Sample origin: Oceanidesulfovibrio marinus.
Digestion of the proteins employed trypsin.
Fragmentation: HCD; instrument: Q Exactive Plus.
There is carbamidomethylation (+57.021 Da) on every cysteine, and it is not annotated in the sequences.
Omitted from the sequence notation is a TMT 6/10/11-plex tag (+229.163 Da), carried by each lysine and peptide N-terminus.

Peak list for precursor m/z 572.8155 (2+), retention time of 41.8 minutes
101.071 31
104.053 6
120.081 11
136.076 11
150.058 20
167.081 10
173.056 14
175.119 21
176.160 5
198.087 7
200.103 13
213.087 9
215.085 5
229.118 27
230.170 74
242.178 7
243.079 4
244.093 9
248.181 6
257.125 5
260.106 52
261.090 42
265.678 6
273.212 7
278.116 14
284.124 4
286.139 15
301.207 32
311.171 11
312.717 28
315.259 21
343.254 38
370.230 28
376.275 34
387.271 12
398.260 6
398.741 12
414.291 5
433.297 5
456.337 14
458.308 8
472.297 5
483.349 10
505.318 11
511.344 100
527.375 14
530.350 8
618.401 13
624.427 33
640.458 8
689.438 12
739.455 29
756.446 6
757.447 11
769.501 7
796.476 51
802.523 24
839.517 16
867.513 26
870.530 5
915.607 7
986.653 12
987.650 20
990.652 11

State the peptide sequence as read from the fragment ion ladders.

The neutral mass calculated from the precursor m/z 572.8155 and charge 2+ is 1143.616 Da.

b series, reading in from the N-terminus, initial value a proton (1.007):
b1 301.207: +300.200 = A with the terminal +229.16
b2 398.260: +97.053 = P
b3 511.344: +113.084 = L/I
b4 624.427: +113.083 = L/I
b5 739.455: +115.028 = D
b6 796.476: +57.021 = G
b7 867.513: +71.037 = A
End of the b ladder to MH+ - H2O: 259.10 = perhaps C(+57.02) + V, or M + Q (order unknown)

Partial sequence: APLLDGA<gap 259.10>. L = Leu or Ile.

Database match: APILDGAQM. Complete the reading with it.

259.10: QM, 259.099 by calculation
Peptide mass: 1143.616 Da (calculated).

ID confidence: near certain, 99%
Assigned peaks: {"immonium Q": 101.071, "immonium M": 104.053, "y1": 150.058, "tag ion": 230.170, "int DGA": 244.093, "int GAQ": 257.125, "y2-H2O": 260.106, "y2-NH3": 261.090, "a1": 273.212, "y2": 278.116, "int LDG": 286.139, "b1": 301.207, "b2": 398.260, "a3": 483.349, "b3": 511.344, "b4": 624.427, "b5": 739.455, "b6": 796.476, "a7": 839.517, "b7": 867.513}